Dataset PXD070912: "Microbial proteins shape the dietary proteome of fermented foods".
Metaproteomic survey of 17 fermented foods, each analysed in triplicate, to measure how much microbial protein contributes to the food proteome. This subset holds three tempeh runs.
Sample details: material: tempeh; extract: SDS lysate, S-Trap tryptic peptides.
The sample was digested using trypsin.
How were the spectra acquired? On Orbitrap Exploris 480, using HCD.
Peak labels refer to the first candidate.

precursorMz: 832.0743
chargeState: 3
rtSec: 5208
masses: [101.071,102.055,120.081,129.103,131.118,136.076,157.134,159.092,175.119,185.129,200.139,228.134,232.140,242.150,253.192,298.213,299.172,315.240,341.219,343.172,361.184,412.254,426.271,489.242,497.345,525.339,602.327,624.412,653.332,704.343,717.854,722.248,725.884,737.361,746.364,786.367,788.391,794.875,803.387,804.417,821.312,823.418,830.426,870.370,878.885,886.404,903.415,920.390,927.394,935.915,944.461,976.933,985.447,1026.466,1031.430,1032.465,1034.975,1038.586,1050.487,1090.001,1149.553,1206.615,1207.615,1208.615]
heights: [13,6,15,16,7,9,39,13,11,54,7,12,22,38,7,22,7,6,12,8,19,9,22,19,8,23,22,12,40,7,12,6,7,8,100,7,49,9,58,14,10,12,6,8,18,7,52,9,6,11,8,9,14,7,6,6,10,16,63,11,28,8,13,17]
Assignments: y13++ (746.364) | y9 (1050.487) | y14++ (803.387) | b2 (185.129) | y8 (903.415) | y7 (788.391) | y11++ (653.332) | a2 (157.134) | int. IQ (242.150) | y10 (1149.553) | b5 (525.339) | y5 (602.327) | y2 (232.140) | b4 (426.271) | b3 (298.213) | y4 (489.242) | y3 (361.184) | y15++ (878.885) | imm F (120.081) | y17++ (985.447) | imm Q (101.071) | y12++ (717.854) | int. IQV (341.219) | b6 (624.412) | int. QV (228.134) | y1 (175.119) | y19-H2O++ (1090.001) | y18++ (1034.975) | y17-NH3++ (976.933) | y14-NH3++ (794.875) | a5 (497.345) | y13-H2O++ (737.361) | y3-H2O (343.172) | y15-NH3++ (870.370) | int. QV-CO (200.139) | y18-NH3++ (1026.466) | y16-NH3++ (927.394) | imm E (102.055)
Peptide: ALIQVVNC[Trioxidation]NGERVFDGELQEGR - 90%
Modified residues: trioxidation on C8
Chemical formula: C103H168N32O38S
Error: +3.7 ppm
Explained intensity: 78%
Measured neutral mass: 2493.201 Da